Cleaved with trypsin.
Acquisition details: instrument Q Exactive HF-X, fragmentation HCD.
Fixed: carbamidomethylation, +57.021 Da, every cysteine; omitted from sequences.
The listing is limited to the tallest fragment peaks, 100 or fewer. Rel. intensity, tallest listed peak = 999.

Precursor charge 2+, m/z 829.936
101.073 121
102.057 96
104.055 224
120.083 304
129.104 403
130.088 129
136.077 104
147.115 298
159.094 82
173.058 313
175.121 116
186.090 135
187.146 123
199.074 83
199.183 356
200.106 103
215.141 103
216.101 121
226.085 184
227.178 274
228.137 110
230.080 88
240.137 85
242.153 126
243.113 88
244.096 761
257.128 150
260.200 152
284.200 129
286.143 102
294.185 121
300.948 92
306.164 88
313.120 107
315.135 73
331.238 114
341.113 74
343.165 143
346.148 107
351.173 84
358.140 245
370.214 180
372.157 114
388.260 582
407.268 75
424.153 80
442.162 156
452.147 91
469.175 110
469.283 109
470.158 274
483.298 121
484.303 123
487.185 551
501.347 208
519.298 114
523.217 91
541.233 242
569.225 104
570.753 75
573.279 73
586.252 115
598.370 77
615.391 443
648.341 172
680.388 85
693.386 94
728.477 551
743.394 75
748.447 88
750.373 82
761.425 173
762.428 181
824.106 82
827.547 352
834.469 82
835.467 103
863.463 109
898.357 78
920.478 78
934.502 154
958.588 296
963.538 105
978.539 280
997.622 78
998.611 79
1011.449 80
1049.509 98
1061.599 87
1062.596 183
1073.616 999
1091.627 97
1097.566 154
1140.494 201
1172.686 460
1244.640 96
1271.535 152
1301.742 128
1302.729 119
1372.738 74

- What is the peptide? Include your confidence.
  * N[Deamidated]GANEVDMVINIGALK | very likely, 95%

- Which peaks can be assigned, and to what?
  Imm-E = 102.057 | Imm-M = 104.055 | y1-H2O = 129.104 | y1-NH3 = 130.088 | y1 = 147.115 | b2 = 173.058 | int AN = 186.090 | a3 = 216.101 | b3-H2O = 226.085 | int IN = 228.137 | int IGA = 242.153 | int GAN = 243.113 | b3 = 244.096 | y2 = 260.200 | int ANE = 315.135 | y3 = 331.238 | b4-NH3 = 341.113 | int NEV = 343.165 | int VDM = 346.148 | b4 = 358.140 | int GANE = 372.157 | y4 = 388.260 | b5-H2O = 469.175 | b5-NH3 = 470.158 | b5 = 487.185 | y5 = 501.347 | b6-NH3 = 569.225 | b6 = 586.252 | y6 = 615.391 | y7 = 728.477 | y8 = 827.547 | y9 = 958.588 | y10 = 1073.616 | y11 = 1172.686 | y12 = 1301.742

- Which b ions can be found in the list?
  b2, b3, b4, b5 and b6.